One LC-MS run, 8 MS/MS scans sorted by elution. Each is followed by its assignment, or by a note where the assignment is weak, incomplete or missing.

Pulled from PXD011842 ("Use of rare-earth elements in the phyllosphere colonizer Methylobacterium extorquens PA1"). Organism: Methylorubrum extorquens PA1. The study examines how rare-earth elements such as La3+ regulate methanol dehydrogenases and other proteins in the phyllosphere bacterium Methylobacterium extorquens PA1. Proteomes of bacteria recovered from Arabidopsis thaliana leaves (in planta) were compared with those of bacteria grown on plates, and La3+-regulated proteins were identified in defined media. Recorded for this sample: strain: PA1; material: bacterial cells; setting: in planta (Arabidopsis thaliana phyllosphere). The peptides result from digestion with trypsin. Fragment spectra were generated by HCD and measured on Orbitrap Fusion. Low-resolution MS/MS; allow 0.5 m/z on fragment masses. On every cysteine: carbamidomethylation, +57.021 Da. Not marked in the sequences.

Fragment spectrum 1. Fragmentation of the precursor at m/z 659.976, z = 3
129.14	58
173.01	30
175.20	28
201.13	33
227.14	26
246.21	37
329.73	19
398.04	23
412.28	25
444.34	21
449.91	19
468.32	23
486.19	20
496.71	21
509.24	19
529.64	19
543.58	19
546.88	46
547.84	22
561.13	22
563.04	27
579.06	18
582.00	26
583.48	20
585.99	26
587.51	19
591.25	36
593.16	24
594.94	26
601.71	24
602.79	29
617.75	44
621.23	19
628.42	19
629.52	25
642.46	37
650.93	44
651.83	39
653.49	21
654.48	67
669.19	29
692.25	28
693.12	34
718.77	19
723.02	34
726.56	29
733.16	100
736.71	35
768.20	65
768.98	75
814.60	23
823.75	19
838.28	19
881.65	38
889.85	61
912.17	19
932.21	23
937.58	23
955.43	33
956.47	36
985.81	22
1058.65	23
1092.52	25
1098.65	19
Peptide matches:
- VTNQAMQLHGGN(+0.98)GYTTER - fairly high, 90%
Modified residues: deamidation on N12 | Chemical formula: C81H128N26O30S
What each peak is: a(2) (173.01), y(1) (175.20), b(2) (201.13), y(8)++ (449.91), y(10)++ (546.88), y(5) (669.19), y(6) (726.56), y(13)++ (733.16), b(14)++ (736.71), y(14)++ (768.20), b(16)++ (838.28), y(16)++ (889.85), y(9) (955.43), y(10) (1092.52)

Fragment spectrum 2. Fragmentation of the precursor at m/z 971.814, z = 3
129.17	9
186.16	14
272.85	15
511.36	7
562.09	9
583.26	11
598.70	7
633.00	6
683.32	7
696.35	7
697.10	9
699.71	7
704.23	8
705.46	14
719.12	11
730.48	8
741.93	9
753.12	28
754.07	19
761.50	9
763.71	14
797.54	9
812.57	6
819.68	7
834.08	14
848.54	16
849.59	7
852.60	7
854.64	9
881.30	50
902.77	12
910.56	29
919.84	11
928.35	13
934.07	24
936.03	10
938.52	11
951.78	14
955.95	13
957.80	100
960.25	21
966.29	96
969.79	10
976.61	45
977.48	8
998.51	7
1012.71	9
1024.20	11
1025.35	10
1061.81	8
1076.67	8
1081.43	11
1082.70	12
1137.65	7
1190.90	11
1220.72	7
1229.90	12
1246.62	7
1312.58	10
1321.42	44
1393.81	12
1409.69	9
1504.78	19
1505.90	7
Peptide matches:
- (+43.01)-AASPSPAKDRNEAAPSTGSVGAGGLTGSGATK - very low, 35%
- something unlisted - medium, 65%
What each peak is: y(1)-H2O (129.17), b(2) (186.16), y(17)++ (704.23), b(14)++ (705.46), y(18)++ (753.12), b(16)++ (797.54), y(10) (848.54), y(10) isotope (849.59), y(29)+++ (881.30), y(30)+++ (910.56), y(31)+++ (934.07), p-H2O+++ (966.29), b(20)++ (969.79), y(12) (976.61), y(12) isotope (977.48), y(24)++ or b(24)-H2O++ (1081.43), y(29)++ (1321.42), b(14) (1409.69), y(18) (1504.78), y(18) isotope (1505.90)

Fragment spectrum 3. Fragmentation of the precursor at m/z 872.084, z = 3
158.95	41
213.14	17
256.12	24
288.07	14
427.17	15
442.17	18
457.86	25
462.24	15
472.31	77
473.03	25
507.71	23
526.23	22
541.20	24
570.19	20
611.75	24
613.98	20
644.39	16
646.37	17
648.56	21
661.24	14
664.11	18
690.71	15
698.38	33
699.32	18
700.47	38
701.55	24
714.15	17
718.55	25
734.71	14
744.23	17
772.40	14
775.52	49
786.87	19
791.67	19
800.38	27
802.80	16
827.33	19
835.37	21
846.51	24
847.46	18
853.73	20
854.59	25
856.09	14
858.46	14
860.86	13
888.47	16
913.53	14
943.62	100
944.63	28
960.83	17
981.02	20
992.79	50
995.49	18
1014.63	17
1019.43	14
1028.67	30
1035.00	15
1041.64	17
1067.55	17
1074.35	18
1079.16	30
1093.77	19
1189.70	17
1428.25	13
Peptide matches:
- DGVWTAGTERDPDAQAPAGGVSSNVR with an M+1 precursor - fairly high, 90%
Modified residues: none | Chemical formula: C108H169N35O41
What each peak is: y(10)++ (472.31), y(6)-NH3 (644.39), y(7)-H2O or b(13)++ (700.47), y(7) (718.55), y(8) (775.52), b(15)-H2O++ (791.67), b(15)++ (800.38), y(9) (846.51), y(18)++ (913.53), y(10) (943.62), y(10) isotope (944.63), y(20)++ (992.79), y(11) (1014.63)

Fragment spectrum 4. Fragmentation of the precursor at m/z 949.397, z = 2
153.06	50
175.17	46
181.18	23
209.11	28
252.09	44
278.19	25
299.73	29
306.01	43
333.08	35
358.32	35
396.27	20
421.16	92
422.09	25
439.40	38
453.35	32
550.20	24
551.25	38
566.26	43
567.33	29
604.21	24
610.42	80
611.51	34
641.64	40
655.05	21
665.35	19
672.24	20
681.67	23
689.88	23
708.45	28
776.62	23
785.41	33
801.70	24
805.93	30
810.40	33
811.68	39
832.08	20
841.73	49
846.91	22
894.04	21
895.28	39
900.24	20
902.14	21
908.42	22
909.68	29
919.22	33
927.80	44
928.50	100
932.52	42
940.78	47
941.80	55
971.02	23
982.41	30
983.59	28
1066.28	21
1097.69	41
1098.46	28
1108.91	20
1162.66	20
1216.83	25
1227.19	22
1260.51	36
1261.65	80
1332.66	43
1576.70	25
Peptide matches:
- (+43.01)-HAADEAYDTAEDIYDR - medium, 80%
- something unlisted - very low, 20%
What each peak is: a(1) (153.06), y(1) (175.17), b(1) (181.18), b(2) (252.09), y(3) (453.35), b(5)-NH3 (550.20), y(4) (566.26), y(6) (810.40), p-H2O++ (940.78), y(8) (982.41), y(10) (1260.51), b(12) (1332.66)

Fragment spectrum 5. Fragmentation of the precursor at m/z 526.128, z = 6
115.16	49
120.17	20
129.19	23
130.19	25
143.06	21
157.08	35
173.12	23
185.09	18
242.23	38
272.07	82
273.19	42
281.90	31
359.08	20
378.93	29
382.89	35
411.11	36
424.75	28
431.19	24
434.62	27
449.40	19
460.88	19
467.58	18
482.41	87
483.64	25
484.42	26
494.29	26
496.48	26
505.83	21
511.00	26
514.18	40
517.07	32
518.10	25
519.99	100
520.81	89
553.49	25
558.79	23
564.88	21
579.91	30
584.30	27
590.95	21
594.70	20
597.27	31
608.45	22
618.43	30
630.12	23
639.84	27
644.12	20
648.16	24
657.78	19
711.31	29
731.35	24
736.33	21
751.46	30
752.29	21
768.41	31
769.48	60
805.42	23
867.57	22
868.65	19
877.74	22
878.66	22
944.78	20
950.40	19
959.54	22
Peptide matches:
- AASGTKPNALQQPLKPSPELAAIVGDNPLPR with an M+1 precursor - fairly high, 90%
Modified residues: none | Chemical formula: C139H232N40O43 | From protein: DM2 domain-containing protein (BK022_22630, A0A1S1P1F2)
What each peak is: a(2) (115.16), b(2) (143.06), y(1)-H2O (157.08), y(2) (272.07), y(4) (482.41), b(12)++ (584.30), y(12)++ (618.43), y(6) (711.31), y(7) (768.41), y(8) (867.57)

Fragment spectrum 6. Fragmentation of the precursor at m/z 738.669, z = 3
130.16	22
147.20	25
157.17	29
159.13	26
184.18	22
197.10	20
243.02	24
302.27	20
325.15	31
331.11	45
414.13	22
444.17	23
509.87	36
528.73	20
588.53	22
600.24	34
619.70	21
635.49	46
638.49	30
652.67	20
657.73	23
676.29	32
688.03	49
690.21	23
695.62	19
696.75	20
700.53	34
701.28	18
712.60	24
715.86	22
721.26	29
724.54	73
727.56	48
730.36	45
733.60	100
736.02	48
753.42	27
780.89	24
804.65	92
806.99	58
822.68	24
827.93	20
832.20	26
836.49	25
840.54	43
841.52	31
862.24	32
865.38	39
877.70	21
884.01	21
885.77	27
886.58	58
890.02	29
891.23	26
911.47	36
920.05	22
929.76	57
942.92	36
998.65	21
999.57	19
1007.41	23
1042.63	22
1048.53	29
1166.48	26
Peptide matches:
- (+43.01)-SAEIYHYMQHASDYGLSAK - fairly high, 85%
- something unlisted - very low, 15%
Modified residues: carbamylation on the N-terminus | Chemical formula: C97H140N26O32S
What each peak is: y(1)-NH3 (130.16), y(1) (147.20), b(2)-H2O (184.18), b(3) (331.11), b(4) (444.17), y(6) (638.49), b(10)++ (652.67), b(11)++ (688.03), b(18)+++ (690.21), y(18)+++ (695.62), y(13)++ (736.02), y(7) (753.42), y(14)++ (804.65), y(8) (840.54), y(15)++ (885.77), b(15)-H2O++ (890.02), y(9) (911.47), y(16)++ (942.92), y(17)++ (1007.41), y(18)++ (1042.63), y(10) (1048.53), b(9) (1166.48)

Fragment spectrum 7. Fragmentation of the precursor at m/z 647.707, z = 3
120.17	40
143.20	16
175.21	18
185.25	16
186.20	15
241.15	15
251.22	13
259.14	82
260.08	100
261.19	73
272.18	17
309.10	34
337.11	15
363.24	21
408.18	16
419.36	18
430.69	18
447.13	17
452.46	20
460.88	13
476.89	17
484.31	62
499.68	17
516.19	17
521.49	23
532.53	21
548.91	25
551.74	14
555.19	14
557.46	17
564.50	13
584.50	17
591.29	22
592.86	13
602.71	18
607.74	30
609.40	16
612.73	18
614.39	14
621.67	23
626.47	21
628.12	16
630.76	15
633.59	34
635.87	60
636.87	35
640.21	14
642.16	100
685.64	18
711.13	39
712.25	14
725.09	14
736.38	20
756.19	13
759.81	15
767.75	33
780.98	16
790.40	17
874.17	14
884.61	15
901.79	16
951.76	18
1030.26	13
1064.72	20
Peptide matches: none found

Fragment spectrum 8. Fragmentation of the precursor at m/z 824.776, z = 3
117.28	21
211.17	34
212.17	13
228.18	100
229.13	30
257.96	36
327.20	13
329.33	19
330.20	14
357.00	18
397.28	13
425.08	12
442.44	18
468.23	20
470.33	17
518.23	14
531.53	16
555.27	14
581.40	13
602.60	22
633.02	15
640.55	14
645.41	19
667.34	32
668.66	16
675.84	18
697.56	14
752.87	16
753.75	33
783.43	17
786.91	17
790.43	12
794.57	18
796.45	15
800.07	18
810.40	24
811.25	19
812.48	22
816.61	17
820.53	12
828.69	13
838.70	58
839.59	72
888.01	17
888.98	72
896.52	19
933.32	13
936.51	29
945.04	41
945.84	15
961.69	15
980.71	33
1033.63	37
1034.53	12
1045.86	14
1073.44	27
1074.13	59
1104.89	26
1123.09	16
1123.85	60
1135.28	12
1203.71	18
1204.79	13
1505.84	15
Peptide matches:
- VQVGEALVGDGN(+0.98)EVAHIDLIIGPR - fairly high, 90%
Modified residues: deamidation on N12 | Chemical formula: C108H178N30O36 | From protein: 5,6,7,8-tetrahydromethanopterin hydro-lyase (Mchl_2169, B7KXE2)
What each peak is: b(2)-NH3 (211.17), b(2) (228.18), b(3) (327.20), y(3) (329.33), y(4) (442.44), y(5) (555.27), y(11)++ (602.60), y(12)++ (667.34), y(6) (668.66), b(14)-H2O++ (675.84), b(7) (697.56), y(14)++ (752.87), y(7) (783.43), b(8) (796.45), y(15)++ (810.40), y(16)++ (838.70), y(8) (896.52), y(18)++ (945.04), y(19)++ (980.71), y(9) (1033.63), y(9) isotope (1034.53), y(21)++ (1073.44), y(10) (1104.89), y(22)++ (1123.09), y(11) (1203.71), y(11) isotope (1204.79)